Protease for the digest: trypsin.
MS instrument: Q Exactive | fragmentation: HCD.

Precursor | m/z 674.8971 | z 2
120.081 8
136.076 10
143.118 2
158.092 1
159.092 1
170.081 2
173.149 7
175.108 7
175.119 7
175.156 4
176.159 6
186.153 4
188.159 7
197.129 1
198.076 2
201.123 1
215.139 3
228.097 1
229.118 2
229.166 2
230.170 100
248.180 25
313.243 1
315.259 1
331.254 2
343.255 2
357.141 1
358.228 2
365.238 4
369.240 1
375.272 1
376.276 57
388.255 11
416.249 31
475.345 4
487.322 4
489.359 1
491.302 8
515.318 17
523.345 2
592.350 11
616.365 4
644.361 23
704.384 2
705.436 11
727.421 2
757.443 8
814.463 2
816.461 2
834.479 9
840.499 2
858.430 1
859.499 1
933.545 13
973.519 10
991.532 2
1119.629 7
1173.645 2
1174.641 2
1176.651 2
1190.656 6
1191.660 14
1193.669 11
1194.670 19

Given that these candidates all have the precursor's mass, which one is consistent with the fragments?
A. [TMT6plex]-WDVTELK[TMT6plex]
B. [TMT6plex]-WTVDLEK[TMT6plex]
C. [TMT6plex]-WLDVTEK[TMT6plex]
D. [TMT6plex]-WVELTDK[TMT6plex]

D, [TMT6plex]-WVELTDK[TMT6plex]. Looking at matched b and y ions, we get 5 for A, 5 for B, 6 for C and 11 for D.

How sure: 99%
Fragment annotation:
- y1, 376.28
- y2, 491.30
- y3, 592.35
- y4, 705.44
- y5, 834.48
- y6, 933.55
- b1, 416.25
- b2, 515.32
- b3, 644.36
- b4, 757.44
- b6, 973.52
- y5-H2O, 816.46
- a1, 388.26
- a2, 487.32
- a3, 616.37
- int LT-H2O, 197.13
- int VE-CO, 201.12
- int LT, 215.14
- int VE, 229.12
- imm. W, 159.09
- cleaved tag, 230.17